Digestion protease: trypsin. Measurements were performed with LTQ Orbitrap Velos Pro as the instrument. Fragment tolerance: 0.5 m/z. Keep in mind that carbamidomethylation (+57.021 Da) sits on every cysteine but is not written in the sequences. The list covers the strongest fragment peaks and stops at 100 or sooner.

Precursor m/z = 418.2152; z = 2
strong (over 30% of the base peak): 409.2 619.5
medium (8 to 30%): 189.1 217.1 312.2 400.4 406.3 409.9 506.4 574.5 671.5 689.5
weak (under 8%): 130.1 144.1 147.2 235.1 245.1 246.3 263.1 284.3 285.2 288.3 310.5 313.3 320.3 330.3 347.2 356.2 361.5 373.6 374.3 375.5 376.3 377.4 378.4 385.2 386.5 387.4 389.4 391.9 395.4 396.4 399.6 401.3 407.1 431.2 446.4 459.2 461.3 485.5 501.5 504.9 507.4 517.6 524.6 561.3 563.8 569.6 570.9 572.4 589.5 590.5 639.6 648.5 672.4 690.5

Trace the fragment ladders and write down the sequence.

Precursor m/z = 418.2152, charge = 2+, neutral mass = 834.416 Da.

y-ion series, C-terminus onward, starting at 19.018 (water plus a proton):
y1 147.2: +128.2 = K/Q
y2 246.3: +99.1 = V
y3 377.4: +131.1 = M
y4 506.4: +129.0 = E
y5 619.5: +113.1 = L/I
Taking the last y ion from MH+ leaves 215.9 = a mass that would fit D + T, or E + S

Reading from the N-terminal end, the b series starts at a proton (1.007):
b2 217.1: +216.1 = a mass that would fit D + T, or E + S
b3 330.3: +113.2 = L/I
b4 459.2: +128.9 = E
b6 689.5: +230.3 = a mass that would fit D + D, or E + T, or M + V
Going from the last b ion to the whole peptide (MH+ minus water): 127.9 = K/Q

Putting the steps together: {216.1}LEMV(K/Q). This is not a full sequence. Read L as L or I.

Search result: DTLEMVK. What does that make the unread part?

The gap of 216.1 is DT, calculated 216.075.
Total: 834.416 Da calculated, 834.416 Da from the precursor.

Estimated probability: 0.95
Fragment annotation: 147.2 is y1, 246.3 is y2, 377.4 is y3, 506.4 is y4, 619.5 is y5, 217.1 is b2, 330.3 is b3, 459.2 is b4, 689.5 is b6, 312.2 is b3-H2O, 671.5 is b6-H2O, 189.1 is a2, 409.2 is prec-H2O(2+), 507.4 is y4 iso1, 672.4 is b6-H2O iso1, 690.5 is b6 iso1